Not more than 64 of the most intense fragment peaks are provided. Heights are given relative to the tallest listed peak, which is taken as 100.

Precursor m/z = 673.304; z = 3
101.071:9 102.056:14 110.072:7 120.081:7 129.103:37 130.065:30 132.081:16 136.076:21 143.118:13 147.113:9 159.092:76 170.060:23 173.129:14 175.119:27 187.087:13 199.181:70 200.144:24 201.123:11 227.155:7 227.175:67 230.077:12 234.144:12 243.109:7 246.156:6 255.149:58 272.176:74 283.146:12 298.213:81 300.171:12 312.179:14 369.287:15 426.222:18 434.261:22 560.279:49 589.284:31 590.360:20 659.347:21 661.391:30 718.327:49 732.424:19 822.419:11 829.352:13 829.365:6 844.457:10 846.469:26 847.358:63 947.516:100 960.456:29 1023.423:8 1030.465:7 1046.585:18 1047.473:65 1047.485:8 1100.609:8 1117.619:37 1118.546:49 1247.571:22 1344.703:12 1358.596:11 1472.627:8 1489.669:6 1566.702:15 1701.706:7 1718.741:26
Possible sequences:
* WLNDNQEASLEEYNHR: 0.99
PTMs: none
Molecular formula: C86H124N26O31
Monoisotopic mass: 2016.8926 Da
Bonds covered: 10 of 15
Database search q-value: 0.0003
Protein: Heat shock 70 kDa protein 4 (P11145)
Residues the ladder does not order: W1-L2, N3-D4, N5-Q6, E7-A8, L10-E11
Interpreted peaks: imm. Q 101.071, imm. E 102.056, imm. H 110.072, imm. Y 136.076, imm. W 159.092, y1+ 175.119, a2+ 272.176, b2+ 300.171, y2+ 312.179, y3+ 426.222, y4+ 589.284, y5+ 718.327, y6-H2O+ 829.352, y7+ 960.456, y8-NH3+ 1030.465, y8+ 1047.485, y10+ 1247.571, y11-NH3+ 1358.596, y12+ 1489.669, y14-NH3+ 1701.706, y14+ 1718.741

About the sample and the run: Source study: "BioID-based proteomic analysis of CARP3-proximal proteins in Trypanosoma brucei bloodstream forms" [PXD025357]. The material is from Trypanosoma brucei. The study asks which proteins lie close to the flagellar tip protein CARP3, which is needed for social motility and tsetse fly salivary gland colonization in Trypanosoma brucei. Recorded for this sample: material: cells; time: bloodstream form. For digestion, trypsin was used. The instrument was Q Exactive. Fragments with a clear isotope pattern were recalculated as singly charged ions.